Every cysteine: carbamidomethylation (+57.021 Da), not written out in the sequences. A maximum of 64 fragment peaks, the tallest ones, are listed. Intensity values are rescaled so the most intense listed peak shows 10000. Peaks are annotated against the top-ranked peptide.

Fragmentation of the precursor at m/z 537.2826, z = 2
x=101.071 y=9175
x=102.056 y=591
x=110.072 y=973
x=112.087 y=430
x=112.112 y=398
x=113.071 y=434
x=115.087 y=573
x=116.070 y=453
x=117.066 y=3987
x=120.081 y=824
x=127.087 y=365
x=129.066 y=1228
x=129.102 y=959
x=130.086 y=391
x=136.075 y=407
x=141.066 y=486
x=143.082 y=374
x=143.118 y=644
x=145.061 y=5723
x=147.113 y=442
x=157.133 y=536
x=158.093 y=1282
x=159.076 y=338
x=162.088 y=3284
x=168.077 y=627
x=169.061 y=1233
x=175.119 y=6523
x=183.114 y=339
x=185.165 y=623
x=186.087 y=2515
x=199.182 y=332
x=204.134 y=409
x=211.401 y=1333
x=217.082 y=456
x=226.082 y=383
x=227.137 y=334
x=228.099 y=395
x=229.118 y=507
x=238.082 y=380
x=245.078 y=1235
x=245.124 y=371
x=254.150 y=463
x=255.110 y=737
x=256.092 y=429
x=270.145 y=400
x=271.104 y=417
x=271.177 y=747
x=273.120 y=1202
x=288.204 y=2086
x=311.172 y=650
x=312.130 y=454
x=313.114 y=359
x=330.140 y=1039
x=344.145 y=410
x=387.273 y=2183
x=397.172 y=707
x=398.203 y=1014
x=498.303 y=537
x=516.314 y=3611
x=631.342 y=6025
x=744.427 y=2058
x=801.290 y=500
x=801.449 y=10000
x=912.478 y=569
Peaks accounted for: imm Q 101.071; imm E 102.056; imm R-NH3 112.087; a2 117.066; b2 145.061; y1-NH3 158.093; y1 175.119; int(GQ) 186.087; int(DE-CO) 217.082; int(LD) 229.118; int(DE) 245.078; a3 245.124; b3-H2O 255.110; b3-NH3 256.092; y2-NH3 271.177; b3 273.120; y2 288.204; b4-H2O 312.130; b4-NH3 313.114; b4 330.140; int(DEV) 344.145; y3 387.273; y4-H2O 498.303; y4 516.314; y5 631.342; y6 744.427; y7 801.449; y8-NH3 912.478
Top candidate: SGQGLDEVIR
Confidence in the match: 99%
Mods: none
Elemental formula: C44H76N14O17
Monoisotopic mass: 1072.5513 Da
Matched intensity: 73%
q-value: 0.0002
Precursor neutral mass: 1072.551 Da
Residues whose order the peaks leave open: S1-G2

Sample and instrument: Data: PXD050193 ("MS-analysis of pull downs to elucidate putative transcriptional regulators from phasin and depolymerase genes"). The biological material was derived from Cupriavidus necator H16. Conditions of this sample: strain: Re2058/pCB113 (derived from H16); material: promoter pull-down eluate from crude protein extract; medium: mineral salts medium with canola oil and urea; treatment: promoter DNA pull-down. Digested with trypsin. These spectra were measured on Q Exactive HF. Note that fragments of known charge are reported as if singly charged.